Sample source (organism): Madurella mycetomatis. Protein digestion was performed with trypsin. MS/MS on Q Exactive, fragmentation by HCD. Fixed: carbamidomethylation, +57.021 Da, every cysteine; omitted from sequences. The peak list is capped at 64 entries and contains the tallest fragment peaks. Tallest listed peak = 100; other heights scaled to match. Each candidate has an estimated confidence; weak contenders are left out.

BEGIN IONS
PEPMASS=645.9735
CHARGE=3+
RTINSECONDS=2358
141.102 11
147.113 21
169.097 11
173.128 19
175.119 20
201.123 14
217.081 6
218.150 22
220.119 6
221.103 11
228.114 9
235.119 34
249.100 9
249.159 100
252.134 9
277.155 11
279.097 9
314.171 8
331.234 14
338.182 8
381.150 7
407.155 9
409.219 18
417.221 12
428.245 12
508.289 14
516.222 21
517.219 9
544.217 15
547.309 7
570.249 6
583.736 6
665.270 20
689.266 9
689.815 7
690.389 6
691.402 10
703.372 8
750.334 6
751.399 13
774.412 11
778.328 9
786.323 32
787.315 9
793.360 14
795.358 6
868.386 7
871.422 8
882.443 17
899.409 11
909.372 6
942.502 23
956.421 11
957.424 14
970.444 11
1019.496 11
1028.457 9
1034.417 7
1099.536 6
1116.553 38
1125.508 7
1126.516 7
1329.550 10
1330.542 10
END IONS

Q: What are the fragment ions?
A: y1 = 147.113, y2 = 218.150, y3 = 331.234, y5 = 547.309, y7 = 751.399, y8 = 882.443, y9 = 1019.496, y10 = 1116.553, b2 = 277.155, y2-17 = 201.123, b7-18 = 899.409, a2 = 249.159, internal-DQH = 381.150, internal-YDQ = 407.155, internal-YDQH = 544.217, internal-PHMGF = 570.249

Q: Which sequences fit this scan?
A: YIYDQHPHMGFTDLAK [near certain, 99%]

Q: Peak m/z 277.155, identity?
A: What appears at m/z 277.155 is b2, namely the first 2 residues (YI), charge 1+.